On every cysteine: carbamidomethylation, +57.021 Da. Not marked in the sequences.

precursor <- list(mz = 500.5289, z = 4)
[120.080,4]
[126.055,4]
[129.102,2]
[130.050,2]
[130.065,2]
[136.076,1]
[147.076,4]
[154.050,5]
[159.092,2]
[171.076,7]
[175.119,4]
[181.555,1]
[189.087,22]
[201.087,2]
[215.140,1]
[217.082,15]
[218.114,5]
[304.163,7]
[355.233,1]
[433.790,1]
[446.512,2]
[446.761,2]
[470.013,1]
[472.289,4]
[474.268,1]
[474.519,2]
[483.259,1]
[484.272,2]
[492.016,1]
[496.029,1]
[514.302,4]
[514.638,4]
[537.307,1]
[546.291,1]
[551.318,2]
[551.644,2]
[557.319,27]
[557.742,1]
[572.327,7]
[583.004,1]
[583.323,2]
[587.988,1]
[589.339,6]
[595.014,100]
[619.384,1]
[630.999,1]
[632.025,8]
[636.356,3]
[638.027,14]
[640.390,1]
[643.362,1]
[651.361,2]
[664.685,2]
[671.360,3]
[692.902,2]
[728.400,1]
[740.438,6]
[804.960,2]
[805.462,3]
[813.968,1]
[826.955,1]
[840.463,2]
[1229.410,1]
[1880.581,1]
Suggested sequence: SEIERLQAEIKRIEER (prob. 0.99)
Modifications: none; Elemental formula: C84H147N27O29; Share of listed intensity explained: 68%; Bonds covered: 11 of 15; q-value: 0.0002; Source protein: Desmoplakin (DSP, P15924); Position in protein: 1897-1912; Protein's organism: Homo sapiens; Order not shown by the fragments: A8-E9, I10-R12, I13-E14
Fragment matches: 595.014: y14^3, 557.319: y13^3, 189.087: a2, 217.082: b2, 638.027: y15^3, 572.327: y9^2, 304.163: y2, 175.119: y1, 472.289: y7^2, 514.638: y12^3 iso1, 514.302: y12^3, 636.356: y10^2, 692.902: y11^2, 446.512: y14^4, 201.087: int AE, 446.761: y14^4 iso1, 728.400: b6, 546.291: y4, 826.955: y13-17^2, 496.029: precursor-18^4

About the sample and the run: Species sampled: Homo sapiens. Sample conditions: strain: HAP1; material: cells; genotype: ADO knockout, transfected with JUNB-FLAG plasmid; health: chronic myelogenous leukemia derived cell line; treatment: non-targeting control siRNA; dose: 25 nM siRNA; medium: IMDM; extract: JUNB-FLAG immunoprecipitation (Flag-Trap), Arg-C digest. Precursors were fragmented using HCD; instrument: Orbitrap Eclipse.